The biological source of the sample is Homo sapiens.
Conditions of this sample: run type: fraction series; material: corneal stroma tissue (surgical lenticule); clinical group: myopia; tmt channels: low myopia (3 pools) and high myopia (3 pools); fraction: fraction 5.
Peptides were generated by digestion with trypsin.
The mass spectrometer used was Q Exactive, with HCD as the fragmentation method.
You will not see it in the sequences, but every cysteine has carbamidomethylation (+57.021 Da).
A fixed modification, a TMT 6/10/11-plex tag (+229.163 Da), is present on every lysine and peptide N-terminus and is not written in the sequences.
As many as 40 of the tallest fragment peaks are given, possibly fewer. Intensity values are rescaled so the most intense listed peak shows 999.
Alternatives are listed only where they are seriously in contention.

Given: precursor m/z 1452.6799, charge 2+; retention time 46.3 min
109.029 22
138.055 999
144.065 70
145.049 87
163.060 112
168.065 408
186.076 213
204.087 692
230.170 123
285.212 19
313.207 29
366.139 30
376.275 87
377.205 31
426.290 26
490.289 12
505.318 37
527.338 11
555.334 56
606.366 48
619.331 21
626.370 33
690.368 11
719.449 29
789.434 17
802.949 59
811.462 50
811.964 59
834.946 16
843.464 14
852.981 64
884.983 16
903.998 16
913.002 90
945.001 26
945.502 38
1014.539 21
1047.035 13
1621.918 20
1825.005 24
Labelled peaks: 138.055: HexNAc fragment; 144.065: HexNAc fragment; 168.065: HexNAc-2H2O; 186.076: HexNAc-H2O; 204.087: HexNAc; 230.170: tag ion; 366.139: HexHexNAc; 376.275: y_1; 377.205: b_1; 426.290: b_2-CH4SO; 490.289: b_2; 505.318: y_2; 555.334: b_3-CH4SO; 606.366: y_3; 619.331: b_3; 626.370: b_4-CH4SO; 690.368: b_4; 719.449: y_4; 789.434: b_5-CH4SO; 843.464: Y0++; 945.001: Y1++; 945.502: Y1++ isotope
Candidate sequences:
#1 M(ox)LEAYN(HexNAc2Hex5)LTEK selected as M+2 (confidence 0.90)
Molecular formula: C115[13C]8H202N16[15N]2O58S
Matched intensity: 81%
Cleavages seen: 8 of 9
Source protein: Collagen alpha-1(XII) chain (COL12A1, Q99715)
Residues: 2523-2532
Taxon: Homo sapiens
Observed mass: 2903.345 Da (M+2 peak)
Stretches of unproven order: Y5-N6